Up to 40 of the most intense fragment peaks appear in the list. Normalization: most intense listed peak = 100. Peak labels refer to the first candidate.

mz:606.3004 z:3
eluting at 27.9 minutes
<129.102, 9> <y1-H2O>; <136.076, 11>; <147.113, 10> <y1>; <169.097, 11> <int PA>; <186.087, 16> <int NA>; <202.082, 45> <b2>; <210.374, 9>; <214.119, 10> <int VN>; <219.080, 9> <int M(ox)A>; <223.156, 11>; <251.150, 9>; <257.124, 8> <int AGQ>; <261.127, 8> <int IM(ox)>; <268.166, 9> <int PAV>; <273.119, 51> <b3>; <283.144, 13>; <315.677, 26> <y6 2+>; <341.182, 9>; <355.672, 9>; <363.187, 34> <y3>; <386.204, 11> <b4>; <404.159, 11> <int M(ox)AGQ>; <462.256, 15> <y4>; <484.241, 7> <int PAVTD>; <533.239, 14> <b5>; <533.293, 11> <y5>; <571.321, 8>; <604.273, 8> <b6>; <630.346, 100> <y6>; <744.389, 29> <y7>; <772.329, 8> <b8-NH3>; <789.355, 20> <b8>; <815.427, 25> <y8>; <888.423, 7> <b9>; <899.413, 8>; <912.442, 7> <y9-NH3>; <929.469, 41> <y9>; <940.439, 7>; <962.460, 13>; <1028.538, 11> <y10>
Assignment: SNAIM(ox)AGQVNANPAVTDK
Probability correct: 99%
Runners-up: none in contention
Modified residues: oxidation on M5; Elemental formula: C74H125N23O28S; Explained intensity: 84%; Bond coverage: 14 of 17; Protein match: C-type cytochrome (H16_A1121, Q0KCK9)

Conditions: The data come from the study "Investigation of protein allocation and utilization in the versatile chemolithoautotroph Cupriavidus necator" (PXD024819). Species of origin: Cupriavidus necator H16. Sample conditions: strain: H16 (DSM 428); genome: GCA_000009285.2; material: whole cells; setting: chemostat steady state; medium: minimal medium, ammonium limitation (fructose carbon source); dilution rate: 0.25 per hour. Proteins were proteolysed with trypsin. Instrument: Q Exactive HF; fragmentation: HCD.